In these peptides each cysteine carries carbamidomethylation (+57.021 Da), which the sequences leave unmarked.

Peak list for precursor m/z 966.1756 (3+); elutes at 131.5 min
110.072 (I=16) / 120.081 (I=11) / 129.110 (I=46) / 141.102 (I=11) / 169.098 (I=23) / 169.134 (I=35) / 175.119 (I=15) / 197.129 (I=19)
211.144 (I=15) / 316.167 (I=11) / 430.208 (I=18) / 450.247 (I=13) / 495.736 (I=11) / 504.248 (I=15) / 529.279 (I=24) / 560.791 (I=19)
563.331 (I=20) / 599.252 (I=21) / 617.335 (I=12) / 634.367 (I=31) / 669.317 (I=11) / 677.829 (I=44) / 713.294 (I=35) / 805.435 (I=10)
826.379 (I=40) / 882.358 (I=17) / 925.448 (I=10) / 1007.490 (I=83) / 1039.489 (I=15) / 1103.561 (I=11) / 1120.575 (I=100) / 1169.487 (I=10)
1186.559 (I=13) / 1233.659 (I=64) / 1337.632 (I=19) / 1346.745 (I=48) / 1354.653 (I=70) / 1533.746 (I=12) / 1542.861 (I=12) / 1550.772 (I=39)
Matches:
1. HIAQLAGNSDLILPVPAFNVINGGSHAGN (confidence 99%)
PTMs: none
Chemical formula: C128H202N38O39
Theoretical neutral mass: 2895.4991 Da
Precursor error: +2.0 ppm
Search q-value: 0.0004
Protein: Gamma-enolase (ENO2, P09104)
Location: 133-161
Fragment ions:
- 110.072: immonium H
- 120.081: immonium F
- 141.102: int. PA-CO
- 169.098: int. PA
- 169.134: int. PV-CO
- 197.129: int. PV
- 211.144: int. LP
- 316.167: int. PAF
- 430.208: int. PAFN
- 450.247: b4
- 495.736: b10-NH3 2+
- 504.248: b10 2+
- 529.279: int. PAFNV
- 560.791: b11 2+
- 563.331: b5
- 599.252: y7
- 617.335: b12 2+
- 634.367: b6
- 669.317: y14-NH3 2+
- 677.829: y14 2+
- 713.294: y8
- 805.435: b8
- 826.379: y9
- 925.448: y10
- 1007.490: b10
- 1039.489: y11
- 1103.561: y22 2+
- 1120.575: b11
- 1186.559: y12
- 1233.659: b12
- 1337.632: y14-NH3
- 1346.745: b13
- 1354.653: y14
- 1533.746: y16-NH3
- 1542.861: b15
- 1550.772: y16

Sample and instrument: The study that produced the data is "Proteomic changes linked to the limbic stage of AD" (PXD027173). The sample material stems from Homo sapiens. Sample conditions: material: brain tissue, entorhinal cortex; clinical group: Alzheimer's disease (Braak stage III-IV); extract: NAS-d3 chemical acetylation, unenriched peptides (global proteome and acetylome). The proteins were cleaved with trypsin. The measurements used Q Exactive HF as the mass spectrometer and HCD for fragmentation.